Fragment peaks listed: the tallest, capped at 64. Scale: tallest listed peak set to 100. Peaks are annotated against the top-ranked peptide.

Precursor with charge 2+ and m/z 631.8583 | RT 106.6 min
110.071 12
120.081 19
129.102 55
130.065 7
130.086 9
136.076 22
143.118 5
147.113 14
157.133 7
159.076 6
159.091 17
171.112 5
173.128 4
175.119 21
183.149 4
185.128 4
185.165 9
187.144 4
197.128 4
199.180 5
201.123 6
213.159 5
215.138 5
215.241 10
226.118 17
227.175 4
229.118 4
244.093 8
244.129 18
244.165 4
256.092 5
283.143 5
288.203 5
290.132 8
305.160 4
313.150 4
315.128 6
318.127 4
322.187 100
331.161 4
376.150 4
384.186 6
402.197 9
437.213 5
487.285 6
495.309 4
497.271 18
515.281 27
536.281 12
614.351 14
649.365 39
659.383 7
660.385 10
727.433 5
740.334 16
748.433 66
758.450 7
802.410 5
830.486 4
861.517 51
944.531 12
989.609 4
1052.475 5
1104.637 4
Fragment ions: y1 175.119, y2 322.187, y3 437.213, y4 536.281, y5 649.365, y6 748.433, y7 861.517, y8 989.609, y8^2 495.309, y9 1104.637, b2 159.076, b4 402.197, b5 515.281, b6 614.351, b7 727.433, y2-17 305.160, b3-18 256.092, b4-18 384.186, b5-18 497.271, a5 487.285, internal-LV-28 185.165, internal-LV 213.159, internal-DK 244.129, internal-SDK-18 313.150, internal-SDK 331.161, Imm-F 120.081
Likeliest peptide: ASDKLVLVDFR
Probability: 99%
Calculated monoisotopic mass: 1261.7030 Da
Mass error: -0.8 ppm
Share of listed intensity explained: 58%
Backbone bonds with an ion: 9 of 10
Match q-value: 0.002
Observed mass: 1261.702 Da
Termini: one end was not made by the enzyme
Residues whose order the peaks leave open: A1-S2

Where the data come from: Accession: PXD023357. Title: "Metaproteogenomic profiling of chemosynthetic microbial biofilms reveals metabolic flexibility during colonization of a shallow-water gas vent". The sample: organism: microbial mat metagenome (Epsilon- and Gammaproteobacteria); material: filamentous microbial biofilm; setting: shallow-water marine gas vent, about 3 m depth; extract: total protein, Laemmli buffer and urea, in-gel trypsin digest; method: label-free nanoLC-MS/MS, C18, Q Exactive HF, data-dependent acquisition. Protein digestion was performed with trypsin.